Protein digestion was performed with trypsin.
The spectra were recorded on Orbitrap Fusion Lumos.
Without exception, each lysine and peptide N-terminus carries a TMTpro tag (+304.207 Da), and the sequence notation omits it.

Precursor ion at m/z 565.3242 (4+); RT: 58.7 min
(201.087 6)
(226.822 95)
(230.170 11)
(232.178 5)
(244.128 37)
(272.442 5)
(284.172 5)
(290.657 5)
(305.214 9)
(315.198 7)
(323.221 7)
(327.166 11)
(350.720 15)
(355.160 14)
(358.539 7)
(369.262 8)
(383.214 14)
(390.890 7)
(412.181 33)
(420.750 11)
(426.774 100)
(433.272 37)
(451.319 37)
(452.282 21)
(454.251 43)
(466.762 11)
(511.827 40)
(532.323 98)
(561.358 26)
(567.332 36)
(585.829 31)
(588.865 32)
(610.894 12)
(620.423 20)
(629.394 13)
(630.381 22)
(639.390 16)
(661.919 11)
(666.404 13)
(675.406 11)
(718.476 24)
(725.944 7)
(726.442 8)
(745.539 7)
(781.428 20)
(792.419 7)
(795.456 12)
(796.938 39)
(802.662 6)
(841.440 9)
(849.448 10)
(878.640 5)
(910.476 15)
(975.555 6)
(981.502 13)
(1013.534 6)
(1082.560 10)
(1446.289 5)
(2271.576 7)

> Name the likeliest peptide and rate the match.
1) KDPNLTAEDVIAHAR | almost certain

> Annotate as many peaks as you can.
  201.087 int(AE)
  284.172 y5++
  305.214 intact tag
  369.262 b1++
  383.214 y3
  426.774 b2++
  454.251 y4
  532.323 b4++
  567.332 y5
  588.865 b5++
  630.381 b6-H2O++
  639.390 b6++
  666.404 y6
  781.428 y7
  796.938 b9++
  910.476 y8
  981.502 y9
  1082.560 y10

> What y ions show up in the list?
y3, y4, y5, y6, y7, y8, y9 and y10.

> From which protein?
Long-chain-fatty-acid--CoA ligase (fadD, Q6MM42), residues 504 to 518.

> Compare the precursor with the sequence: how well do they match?
The deviation from the calculated m/z of 565.3242 is +0.1 ppm.

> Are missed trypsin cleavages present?
1, namely after K1.